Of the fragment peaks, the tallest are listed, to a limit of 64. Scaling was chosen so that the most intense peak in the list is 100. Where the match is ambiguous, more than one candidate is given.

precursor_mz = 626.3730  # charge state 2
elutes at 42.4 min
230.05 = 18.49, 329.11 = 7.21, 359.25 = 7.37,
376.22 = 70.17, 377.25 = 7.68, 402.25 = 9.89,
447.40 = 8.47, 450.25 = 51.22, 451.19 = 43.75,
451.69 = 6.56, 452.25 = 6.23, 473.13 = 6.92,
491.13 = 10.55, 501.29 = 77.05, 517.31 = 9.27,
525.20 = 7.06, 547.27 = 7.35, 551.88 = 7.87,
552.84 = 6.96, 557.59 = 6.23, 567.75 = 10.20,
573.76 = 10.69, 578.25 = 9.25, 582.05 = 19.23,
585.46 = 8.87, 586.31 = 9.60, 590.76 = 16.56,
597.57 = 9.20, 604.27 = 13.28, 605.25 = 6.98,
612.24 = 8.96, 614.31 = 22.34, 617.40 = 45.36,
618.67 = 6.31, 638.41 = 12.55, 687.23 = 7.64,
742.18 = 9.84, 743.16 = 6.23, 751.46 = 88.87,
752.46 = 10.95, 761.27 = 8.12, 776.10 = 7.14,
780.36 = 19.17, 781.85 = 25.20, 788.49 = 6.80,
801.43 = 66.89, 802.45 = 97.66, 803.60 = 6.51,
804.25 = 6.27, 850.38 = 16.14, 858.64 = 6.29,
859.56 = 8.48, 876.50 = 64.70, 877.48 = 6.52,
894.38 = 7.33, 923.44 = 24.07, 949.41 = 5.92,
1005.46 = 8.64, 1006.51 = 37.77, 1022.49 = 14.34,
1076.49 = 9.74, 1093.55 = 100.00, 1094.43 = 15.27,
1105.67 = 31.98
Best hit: (+229.16)-VGDLFDK(+229.16) - 95%
PTMs: a TMT 6/10/11-plex tag on the N-terminus and a TMT 6/10/11-plex tag on K7
Molecular formula: C52[13C]8H96N10[15N]2O16
Mass error: +3.0 ppm
Source protein: Adenylosuccinate synthetase (purA, P0A7D6)
Species: Escherichia coli
Ion assignments: 376.22 = y1 | 638.41 = y3 | 751.46 = y4 | 923.44 = y6 | 329.11 = b1 | 501.29 = b3 | 614.31 = b4 | 876.50 = b6 | 359.25 = y1-NH3 | 617.40 = precursor-H2O²⁺ | 377.25 = y1 M+1 | 752.46 = y4 M+1 | 877.48 = b6 M+1

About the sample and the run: Sampled organism(s): Escherichia coli. Recorded for this sample: strain: DH5-alpha; material: cell lysate digest; medium: LB broth. The protein sample was treated with trypsin for digestion. Instrument: Orbitrap Fusion, CID. Fragment m/z values are accurate only to about 0.5.